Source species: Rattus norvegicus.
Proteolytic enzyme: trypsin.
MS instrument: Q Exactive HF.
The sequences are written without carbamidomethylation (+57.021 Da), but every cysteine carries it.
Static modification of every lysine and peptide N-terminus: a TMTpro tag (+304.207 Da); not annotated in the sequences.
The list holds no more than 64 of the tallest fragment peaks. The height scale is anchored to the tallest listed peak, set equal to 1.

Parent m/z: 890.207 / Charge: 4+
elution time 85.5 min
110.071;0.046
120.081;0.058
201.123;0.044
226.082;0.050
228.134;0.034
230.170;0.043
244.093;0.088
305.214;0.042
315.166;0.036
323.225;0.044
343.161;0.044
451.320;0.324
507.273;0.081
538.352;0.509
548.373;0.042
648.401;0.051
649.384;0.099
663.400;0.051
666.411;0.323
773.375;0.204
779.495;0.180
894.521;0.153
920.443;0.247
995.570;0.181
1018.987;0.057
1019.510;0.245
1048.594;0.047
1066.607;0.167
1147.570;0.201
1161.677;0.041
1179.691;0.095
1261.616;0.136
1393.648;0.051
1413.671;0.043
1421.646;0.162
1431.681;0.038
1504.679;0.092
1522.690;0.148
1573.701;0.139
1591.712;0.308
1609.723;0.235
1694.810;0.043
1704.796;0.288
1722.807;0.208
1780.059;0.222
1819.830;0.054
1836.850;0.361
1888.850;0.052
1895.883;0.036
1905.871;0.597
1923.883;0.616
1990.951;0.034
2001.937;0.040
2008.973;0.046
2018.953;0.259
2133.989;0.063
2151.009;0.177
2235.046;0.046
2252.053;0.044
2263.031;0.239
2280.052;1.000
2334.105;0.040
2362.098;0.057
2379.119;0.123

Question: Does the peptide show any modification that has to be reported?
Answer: No, there is none to report.

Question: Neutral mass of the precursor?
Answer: It comes to 3556.799 Da, via (m/z − 1.00728) × 4.

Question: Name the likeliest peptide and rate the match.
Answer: SDEHFVQNCTSLNSLNEVIATDLQSK (confidence 0.99)

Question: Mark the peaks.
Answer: 451.320 [y1+]; 538.352 [y2+]; 666.411 [y3+]; 779.495 [y4+]; 894.521 [y5+]; 995.570 [y6+]; 1066.607 [y7+]; 1179.691 [y8+]; 507.273 [b2+]; 773.375 [b4+]; 920.443 [b5+]; 1019.510 [b6+]; 1147.570 [b7+]; 1261.616 [b8+]; 1421.646 [b9+]; 1522.690 [b10+]; 1609.723 [b11+]; 1722.807 [b12+]; 1836.850 [b13+]; 1923.883 [b14+]; 1018.987 [b15++]; 2151.009 [b16+]; 2280.052 [b17+]; 2379.119 [b18+]; 648.401 [y3-H2O+]; 649.384 [y3-NH3+]; 1048.594 [y7-H2O+]; 1161.677 [y8-H2O+]; 1504.679 [b10-H2O+]; 1591.712 [b11-H2O+]; 1704.796 [b12-H2O+]; 1819.830 [b13-NH3+]; 1905.871 [b14-H2O+]; 2018.953 [b15-H2O+]; 2133.989 [b16-NH3+]; 2263.031 [b17-NH3+]; 2362.098 [b18-NH3+]; 1393.648 [a9+]; 1694.810 [a12+]; 1895.883 [a14+]; 2252.053 [a17+]; 201.123 [internal-SL]; 226.082 [internal-NE-H2O]; 228.134 [internal-VQ]; 244.093 [internal-NE]; 315.166 [internal-SLN]; 343.161 [internal-NEV]; 110.071 [Imm-H]; 120.081 [Imm-F]; 305.214 [cleaved tag]